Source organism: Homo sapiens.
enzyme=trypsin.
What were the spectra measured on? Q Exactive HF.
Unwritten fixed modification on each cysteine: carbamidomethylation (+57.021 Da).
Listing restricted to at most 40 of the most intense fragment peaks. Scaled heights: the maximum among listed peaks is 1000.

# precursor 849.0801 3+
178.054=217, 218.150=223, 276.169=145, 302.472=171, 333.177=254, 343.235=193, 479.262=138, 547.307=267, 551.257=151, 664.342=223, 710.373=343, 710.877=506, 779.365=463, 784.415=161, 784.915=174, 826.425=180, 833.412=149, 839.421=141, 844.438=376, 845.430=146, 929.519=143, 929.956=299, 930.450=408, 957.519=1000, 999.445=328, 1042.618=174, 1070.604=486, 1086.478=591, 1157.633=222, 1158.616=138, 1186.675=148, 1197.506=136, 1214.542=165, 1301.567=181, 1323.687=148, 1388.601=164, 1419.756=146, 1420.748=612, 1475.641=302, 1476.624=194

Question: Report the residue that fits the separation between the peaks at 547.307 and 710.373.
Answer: The match is tyrosine (Y): gap 163.066, residue mass 163.063.

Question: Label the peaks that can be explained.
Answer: 218.15 y2 | 333.18 y3 | 479.26 b9²⁺ | 547.31 y5 | 710.37 y6 | 826.43 b8-H2O | 839.42 y7 | 844.44 b8 | 929.52 a9 | 957.52 b9 | 999.45 y8 | 1070.60 b10 | 1086.48 y9 | 1157.63 b11 | 1197.51 y10-NH3 | 1214.54 y10 | 1301.57 y11 | 1388.60 y12 | 1475.64 y13

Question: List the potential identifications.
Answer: GMTRPLSTLISSSQSCQ(+0.98)YTLDAK
Match confidence: 99%
Close rivals: n/a

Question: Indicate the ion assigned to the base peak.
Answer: For m/z 957.519, the assignment is b9: the first 9 residues (GMTRPLSTL), charge 1+.

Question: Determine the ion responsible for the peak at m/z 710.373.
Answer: The peak at m/z 710.373 comes from y6, that is, the last 6 residues (YTLDAK), charge 1+.

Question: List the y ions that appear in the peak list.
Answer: y2, y3, y5, y6, y7, y8, y9, y10, y11, y12 and y13.

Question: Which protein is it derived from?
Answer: Apolipoprotein B-100 (APOB, P04114), residues 230 to 252.